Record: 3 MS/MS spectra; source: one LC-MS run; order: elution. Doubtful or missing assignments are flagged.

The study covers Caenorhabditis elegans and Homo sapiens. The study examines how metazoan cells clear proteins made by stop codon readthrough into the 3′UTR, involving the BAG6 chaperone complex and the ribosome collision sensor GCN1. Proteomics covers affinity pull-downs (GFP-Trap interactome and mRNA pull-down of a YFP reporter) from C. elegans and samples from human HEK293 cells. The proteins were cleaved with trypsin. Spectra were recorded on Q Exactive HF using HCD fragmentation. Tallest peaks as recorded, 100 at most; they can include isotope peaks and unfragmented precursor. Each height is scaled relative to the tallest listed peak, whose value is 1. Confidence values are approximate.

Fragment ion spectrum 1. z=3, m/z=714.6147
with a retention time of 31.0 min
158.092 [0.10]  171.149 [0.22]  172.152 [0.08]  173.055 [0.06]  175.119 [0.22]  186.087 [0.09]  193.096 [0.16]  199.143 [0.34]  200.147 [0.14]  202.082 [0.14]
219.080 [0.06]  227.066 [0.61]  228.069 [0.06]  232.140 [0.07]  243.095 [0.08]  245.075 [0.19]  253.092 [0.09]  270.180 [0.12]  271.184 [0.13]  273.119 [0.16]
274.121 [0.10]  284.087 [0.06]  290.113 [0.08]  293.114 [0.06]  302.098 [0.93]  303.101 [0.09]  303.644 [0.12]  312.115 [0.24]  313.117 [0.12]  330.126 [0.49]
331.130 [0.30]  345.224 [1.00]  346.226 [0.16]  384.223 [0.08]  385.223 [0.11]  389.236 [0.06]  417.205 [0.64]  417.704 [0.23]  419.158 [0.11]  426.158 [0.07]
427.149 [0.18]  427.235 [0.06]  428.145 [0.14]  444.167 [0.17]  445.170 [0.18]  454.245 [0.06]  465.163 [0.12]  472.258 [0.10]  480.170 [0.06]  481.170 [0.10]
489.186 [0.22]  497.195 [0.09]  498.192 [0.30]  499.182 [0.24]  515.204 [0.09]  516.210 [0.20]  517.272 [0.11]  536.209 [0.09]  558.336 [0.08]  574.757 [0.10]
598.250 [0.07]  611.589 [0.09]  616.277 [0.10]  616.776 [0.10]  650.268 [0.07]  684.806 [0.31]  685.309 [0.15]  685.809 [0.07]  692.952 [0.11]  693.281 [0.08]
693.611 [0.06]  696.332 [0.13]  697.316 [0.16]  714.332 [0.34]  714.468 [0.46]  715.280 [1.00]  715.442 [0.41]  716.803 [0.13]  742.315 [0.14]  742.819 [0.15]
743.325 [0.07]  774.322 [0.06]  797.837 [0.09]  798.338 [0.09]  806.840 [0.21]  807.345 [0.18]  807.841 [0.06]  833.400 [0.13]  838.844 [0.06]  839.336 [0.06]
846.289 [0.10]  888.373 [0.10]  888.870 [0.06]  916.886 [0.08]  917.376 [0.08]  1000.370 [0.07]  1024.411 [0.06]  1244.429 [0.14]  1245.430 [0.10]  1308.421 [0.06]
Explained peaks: 175.119 y1 +R; 303.644 y5^2; 245.075 b2 +ED; 158.092 y1-17; 227.066 b2-18; 228.069 b2-18 isotope
Possible sequences: {"EDIVEDEGGSGM(ox)GDEENTSR": "25%", "something else": "75%"}

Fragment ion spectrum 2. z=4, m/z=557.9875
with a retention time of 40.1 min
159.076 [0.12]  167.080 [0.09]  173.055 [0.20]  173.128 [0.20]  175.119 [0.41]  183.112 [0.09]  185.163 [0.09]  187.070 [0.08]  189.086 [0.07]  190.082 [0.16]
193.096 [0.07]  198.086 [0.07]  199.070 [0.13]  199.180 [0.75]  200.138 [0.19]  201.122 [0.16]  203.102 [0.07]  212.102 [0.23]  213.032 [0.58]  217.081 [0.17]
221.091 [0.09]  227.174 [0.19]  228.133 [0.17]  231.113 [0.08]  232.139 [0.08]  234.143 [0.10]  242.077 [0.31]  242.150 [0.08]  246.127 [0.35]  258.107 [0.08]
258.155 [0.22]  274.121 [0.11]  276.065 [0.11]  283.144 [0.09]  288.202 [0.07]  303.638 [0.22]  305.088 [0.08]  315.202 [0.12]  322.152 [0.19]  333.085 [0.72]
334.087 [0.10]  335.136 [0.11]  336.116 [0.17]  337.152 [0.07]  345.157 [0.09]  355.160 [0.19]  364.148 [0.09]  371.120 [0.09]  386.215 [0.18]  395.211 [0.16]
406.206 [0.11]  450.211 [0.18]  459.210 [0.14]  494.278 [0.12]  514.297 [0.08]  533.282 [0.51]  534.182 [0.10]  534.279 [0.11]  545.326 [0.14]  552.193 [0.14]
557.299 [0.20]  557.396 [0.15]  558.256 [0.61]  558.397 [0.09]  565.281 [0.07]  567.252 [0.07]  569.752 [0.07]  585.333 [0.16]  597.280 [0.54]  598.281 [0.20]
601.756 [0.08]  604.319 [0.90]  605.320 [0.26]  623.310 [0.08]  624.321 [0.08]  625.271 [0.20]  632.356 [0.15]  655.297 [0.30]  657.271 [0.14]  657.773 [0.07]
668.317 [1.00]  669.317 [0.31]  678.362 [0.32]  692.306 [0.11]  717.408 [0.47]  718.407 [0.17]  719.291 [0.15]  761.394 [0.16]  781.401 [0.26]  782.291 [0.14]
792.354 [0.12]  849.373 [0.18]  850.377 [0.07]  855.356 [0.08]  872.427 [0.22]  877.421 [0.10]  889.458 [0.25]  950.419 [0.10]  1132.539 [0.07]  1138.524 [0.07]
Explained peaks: 175.119 y1 +R; 322.152 y2 +M(ox); 459.210 y3 +H; 855.356 y6 +HC(cam)V; 221.091 b2 +YG; 336.116 b3 +D; 552.193 b5 +SE; 258.155 y2-64; 395.211 y3-64; 494.278 y4-64; 657.271 y11-17^2; 534.182 b5-18; 782.291 b7-18; 193.096 a2; 657.773 y11-17^2 isotope
Possible sequences: {"YGDSEFTVQ(deam)STTGHC(cam)VHM(ox)R": "30%", "something else": "70%"}

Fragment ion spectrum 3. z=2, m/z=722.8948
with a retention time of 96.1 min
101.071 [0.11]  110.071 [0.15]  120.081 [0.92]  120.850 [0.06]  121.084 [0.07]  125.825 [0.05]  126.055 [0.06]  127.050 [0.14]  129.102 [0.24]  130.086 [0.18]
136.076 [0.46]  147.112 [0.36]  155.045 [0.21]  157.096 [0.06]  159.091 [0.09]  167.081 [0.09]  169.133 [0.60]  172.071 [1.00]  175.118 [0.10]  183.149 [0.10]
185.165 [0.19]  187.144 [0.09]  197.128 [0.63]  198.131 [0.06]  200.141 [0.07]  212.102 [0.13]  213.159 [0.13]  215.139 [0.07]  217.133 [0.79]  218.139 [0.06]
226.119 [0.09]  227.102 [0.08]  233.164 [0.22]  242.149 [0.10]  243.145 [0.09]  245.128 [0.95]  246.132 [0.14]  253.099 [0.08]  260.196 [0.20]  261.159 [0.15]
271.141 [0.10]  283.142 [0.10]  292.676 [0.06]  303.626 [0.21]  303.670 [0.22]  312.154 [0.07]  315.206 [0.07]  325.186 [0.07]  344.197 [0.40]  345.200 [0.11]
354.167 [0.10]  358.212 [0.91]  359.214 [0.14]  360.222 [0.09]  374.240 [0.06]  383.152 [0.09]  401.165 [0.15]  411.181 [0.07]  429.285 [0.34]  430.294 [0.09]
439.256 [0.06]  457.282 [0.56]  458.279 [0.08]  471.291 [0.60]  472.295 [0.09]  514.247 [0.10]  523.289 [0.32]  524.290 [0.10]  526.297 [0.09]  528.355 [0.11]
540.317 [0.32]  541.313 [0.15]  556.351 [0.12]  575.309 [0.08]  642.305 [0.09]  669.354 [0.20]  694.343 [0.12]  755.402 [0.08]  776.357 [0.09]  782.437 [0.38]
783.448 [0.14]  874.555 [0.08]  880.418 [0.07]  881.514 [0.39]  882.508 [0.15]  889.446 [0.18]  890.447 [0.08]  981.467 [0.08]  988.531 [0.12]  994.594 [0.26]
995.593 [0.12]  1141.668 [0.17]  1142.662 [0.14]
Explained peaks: none
Possible sequences: no peptide assigned